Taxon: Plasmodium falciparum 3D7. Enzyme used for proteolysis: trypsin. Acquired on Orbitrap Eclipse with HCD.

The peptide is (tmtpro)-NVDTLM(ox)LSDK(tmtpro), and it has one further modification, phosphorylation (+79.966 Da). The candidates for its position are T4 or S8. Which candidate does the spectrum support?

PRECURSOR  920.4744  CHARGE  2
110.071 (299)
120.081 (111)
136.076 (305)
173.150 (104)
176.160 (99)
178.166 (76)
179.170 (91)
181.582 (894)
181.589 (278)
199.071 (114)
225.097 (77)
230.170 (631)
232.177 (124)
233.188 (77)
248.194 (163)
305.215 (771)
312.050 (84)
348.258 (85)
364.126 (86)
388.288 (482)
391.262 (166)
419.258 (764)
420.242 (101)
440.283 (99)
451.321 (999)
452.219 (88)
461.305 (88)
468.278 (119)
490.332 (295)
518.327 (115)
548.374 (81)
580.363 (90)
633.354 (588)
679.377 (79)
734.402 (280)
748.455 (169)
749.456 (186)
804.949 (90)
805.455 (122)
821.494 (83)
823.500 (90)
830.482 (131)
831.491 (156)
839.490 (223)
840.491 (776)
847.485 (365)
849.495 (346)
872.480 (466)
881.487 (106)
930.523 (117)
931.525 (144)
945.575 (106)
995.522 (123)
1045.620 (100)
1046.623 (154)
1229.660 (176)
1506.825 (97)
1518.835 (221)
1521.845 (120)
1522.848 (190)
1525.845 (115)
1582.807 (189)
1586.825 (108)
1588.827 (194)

Ion evidence (b4 at 734.402 and b5 at 847.485) fits S8, not T4. The residue carrying it is S8: (tmtpro)-NVDTLM(ox)LS(ph)DK(tmtpro).

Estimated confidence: 99%
Peak assignments:
- cleaved tag, 305.215
- a1, 391.262
- b1, 419.258
- y1, 451.321
- a2, 490.332
- b2, 518.327
- b3, 633.354
- b4, 734.402
- y4-98, 748.455
- b5, 847.485
- b6-64, 930.523